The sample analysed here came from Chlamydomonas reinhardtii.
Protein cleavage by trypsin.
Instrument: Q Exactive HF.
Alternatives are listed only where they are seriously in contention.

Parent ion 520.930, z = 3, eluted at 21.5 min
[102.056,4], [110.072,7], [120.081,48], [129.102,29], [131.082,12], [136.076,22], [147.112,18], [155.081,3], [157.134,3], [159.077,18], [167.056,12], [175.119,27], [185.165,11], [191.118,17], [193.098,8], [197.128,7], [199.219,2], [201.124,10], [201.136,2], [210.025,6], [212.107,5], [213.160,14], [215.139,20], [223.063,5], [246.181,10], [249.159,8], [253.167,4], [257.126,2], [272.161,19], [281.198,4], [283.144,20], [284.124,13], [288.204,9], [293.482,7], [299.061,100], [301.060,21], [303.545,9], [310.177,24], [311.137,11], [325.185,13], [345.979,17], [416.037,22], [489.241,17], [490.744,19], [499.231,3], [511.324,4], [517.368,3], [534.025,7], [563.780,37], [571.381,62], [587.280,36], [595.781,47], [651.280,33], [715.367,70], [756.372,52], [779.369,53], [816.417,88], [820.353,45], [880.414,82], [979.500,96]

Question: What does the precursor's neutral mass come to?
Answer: Result 1559.768 Da; calc: (m/z − 1.00728) × 3.

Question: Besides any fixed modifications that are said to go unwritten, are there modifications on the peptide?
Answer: Yes. Reportable: oxidation on M12.

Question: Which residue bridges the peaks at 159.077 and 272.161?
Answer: Observed 113.084, residue mass 113.084, matched to leucine or isoleucine (L/I).

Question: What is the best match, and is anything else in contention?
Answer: SALVFYTKEEAM(ox)R
Estimated probability: 98%

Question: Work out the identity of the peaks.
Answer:
ion	m/z
y7-64	816.417
y7	880.414
y6	779.369
Imm-F	120.081
y9^2	595.781
y9-64^2	563.780
y5-64	587.280
y5	651.280
y1	175.119
Imm-Y	136.076
b3	272.161
b2	159.077
a2	131.082
Imm-E	102.056